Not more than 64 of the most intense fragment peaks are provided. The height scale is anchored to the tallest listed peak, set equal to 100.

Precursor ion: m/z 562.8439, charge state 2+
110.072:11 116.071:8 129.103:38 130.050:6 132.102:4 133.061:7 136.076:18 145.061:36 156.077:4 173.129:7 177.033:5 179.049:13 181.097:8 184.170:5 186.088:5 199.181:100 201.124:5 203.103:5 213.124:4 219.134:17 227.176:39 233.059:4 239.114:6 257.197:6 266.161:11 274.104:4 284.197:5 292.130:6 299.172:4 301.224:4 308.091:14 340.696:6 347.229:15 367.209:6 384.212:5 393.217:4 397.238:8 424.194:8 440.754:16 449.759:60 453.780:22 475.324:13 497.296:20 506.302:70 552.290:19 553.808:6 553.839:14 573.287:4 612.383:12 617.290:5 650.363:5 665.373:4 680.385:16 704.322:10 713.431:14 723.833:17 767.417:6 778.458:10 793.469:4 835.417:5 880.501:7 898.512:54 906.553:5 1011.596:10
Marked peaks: 132.102 (y1 +L) | 219.134 (y2 +S) | 347.229 (y3 +K) | 475.324 (y4 +K) | 612.383 (y5 +H) | 713.431 (y6 +T) | 898.512 (y8 +GQ) | 449.759 (y8 2+) | 1011.596 (y9 +L) | 506.302 (y9 2+) | 227.176 (b2 +IL) | 284.197 (b3 +G) | 650.363 (b6 +QTH) | 778.458 (b7 +K) | 906.553 (b8 +K) | 453.780 (b8 2+) | 497.296 (b9 2+ +S) | 201.124 (y2-H2O) | 880.501 (y8-H2O) | 440.754 (y8-H2O 2+) | 199.181 (a2) | 553.839 (p-H2O 2+) | 186.088 (internal GQ) | 239.114 (internal TH) | 257.197 (internal KK) | 266.161 (internal HK) | 299.172 (internal LGQ) | 367.209 (internal THK) | 424.194 (internal GQTH) | 110.072 (immonium H)
Peptide candidates:
1. ILGQTHKKSL (99%)
Matched intensity: 65%; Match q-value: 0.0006; Precursor neutral mass: 1123.673 Da; Order taken from the database: none

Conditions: Derived from Mus musculus. Was there a digestion step? No, the peptides were measured without protease treatment. MS/MS fragmentation: HCD.